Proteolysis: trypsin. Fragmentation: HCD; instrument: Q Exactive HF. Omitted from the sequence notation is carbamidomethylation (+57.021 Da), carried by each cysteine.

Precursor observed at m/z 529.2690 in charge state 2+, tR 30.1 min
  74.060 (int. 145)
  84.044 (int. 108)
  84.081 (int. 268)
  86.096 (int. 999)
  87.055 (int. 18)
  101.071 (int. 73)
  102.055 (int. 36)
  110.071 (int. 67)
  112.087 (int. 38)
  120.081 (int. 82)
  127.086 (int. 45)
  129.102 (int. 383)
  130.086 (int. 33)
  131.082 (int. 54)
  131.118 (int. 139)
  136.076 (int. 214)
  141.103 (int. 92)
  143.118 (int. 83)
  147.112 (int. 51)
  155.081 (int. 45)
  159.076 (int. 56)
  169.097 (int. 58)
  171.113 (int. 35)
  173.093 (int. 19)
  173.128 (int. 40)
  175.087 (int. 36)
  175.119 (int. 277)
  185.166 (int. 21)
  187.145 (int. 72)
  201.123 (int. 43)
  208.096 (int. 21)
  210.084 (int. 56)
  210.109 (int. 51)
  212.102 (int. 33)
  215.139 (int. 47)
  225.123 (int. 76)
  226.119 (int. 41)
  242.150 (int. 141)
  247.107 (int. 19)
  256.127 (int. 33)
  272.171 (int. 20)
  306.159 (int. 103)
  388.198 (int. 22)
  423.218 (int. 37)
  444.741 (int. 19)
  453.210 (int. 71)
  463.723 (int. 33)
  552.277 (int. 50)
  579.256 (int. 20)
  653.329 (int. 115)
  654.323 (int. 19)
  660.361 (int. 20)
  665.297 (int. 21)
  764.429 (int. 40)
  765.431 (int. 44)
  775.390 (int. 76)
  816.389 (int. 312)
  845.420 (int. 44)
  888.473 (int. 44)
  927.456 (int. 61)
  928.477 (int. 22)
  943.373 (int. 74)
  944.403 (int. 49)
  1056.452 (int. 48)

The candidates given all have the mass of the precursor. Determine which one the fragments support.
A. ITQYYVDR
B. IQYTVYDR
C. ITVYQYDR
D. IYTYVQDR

B, sequence IQYTVYDR. Per candidate, the matched b and y ions number 3 for A, 6 for B, 3 for C and 1 for D.

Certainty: confident, 99%
Peaks accounted for: imm(T) = 74.060; imm(Q-NH3) = 84.044; imm(L/I) = 86.096; imm(Q) = 101.071; imm(R-NH3) = 112.087; imm(Y) = 136.076; TV-CO internal = 173.128; y(1) = 175.119; TV internal = 201.123; b(2)-NH3 = 225.123; b(2) = 242.150; y(3) = 453.210; y(7)-H2O++ = 463.723; y(4) = 552.277; y(5) = 653.329; y(6) = 816.389